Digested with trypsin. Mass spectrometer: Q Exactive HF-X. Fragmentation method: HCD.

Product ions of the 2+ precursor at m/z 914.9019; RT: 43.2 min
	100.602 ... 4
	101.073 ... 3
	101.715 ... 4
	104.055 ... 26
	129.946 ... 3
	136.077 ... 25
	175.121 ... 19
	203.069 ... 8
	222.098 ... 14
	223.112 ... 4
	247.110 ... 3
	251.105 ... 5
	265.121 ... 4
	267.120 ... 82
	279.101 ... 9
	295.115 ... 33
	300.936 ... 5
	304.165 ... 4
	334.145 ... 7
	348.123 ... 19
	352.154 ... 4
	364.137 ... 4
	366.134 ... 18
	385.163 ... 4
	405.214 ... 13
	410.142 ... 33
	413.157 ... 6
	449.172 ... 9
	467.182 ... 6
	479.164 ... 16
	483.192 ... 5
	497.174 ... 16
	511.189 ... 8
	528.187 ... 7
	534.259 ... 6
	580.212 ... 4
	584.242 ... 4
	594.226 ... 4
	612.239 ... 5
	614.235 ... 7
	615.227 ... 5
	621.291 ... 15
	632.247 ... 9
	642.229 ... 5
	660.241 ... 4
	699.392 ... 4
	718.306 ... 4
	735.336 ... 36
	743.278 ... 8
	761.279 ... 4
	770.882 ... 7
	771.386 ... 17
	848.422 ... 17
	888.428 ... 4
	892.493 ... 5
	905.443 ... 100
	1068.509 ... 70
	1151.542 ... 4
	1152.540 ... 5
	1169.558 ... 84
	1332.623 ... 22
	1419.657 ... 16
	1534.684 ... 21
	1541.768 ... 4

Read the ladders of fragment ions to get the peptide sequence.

Precursor record: m/z 914.9019 | charge 2+ | neutral mass 1827.789 Da.

y ions, from the C-terminus, starting at water plus a proton (19.018):
y1 175.121: +156.103 = R
y2 304.165: +129.044 = E
y3 405.214: +101.049 = T
y4 534.259: +129.045 = E
y5 621.291: +87.032 = S
y6 735.336: +114.045 = N
y7 848.422: +113.086 = L/I
y8 905.443: +57.021 = G
y9 1068.509: +163.066 = Y
y10 1169.558: +101.049 = T
y11 1332.623: +163.065 = Y
y12 1419.657: +87.034 = S
y13 1534.684: +115.027 = D
Step from the final y ion to the whole peptide (MH+): 294.11 = tentatively F + M(+15.99), or M + Y, order unknown

b ladder from the N-terminus, baseline proton = 1.007:
b2 295.115: +294.108 = tentatively F + M(+15.99), or M + Y, order unknown
b3 410.142: +115.027 = D
b4 497.174: +87.032 = S
b5 660.241: +163.067 = Y

Together the steps give [294.108 Da]DSYTYGLNSETER, with each open stretch written as its mass. L = Leu or Ile.

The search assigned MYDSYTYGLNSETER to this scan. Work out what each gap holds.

MY weighs 294.104, for the gap of 294.108.
Total: 1827.762 Da calculated, 1827.789 Da from the precursor.

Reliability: 99%
Ion assignments:
  104.06 M immonium
  136.08 Y immonium
  175.12 y1
  203.07 internal DS
  223.11 internal SY-CO
  247.11 internal YT-H2O
  251.11 internal SY
  265.12 internal YT
  267.12 a2
  279.10 internal YD
  295.12 b2
  304.17 y2
  334.15 internal SYT-H2O
  348.12 internal YDS-H2O
  352.15 internal SYT
  366.13 internal YDS
  405.21 y3
  410.14 b3
  467.18 internal DSYT
  479.16 b4-H2O
  497.17 b4
  534.26 y4
  621.29 y5
  632.25 a5
  642.23 b5-H2O
  660.24 b5
  718.31 y6-NH3
  735.34 y6
  743.28 b6-H2O
  848.42 y7
  905.44 y8
  1068.51 y9
  1151.54 y10-H2O
  1152.54 y10-NH3
  1169.56 y10
  1332.62 y11
  1419.66 y12
  1534.68 y13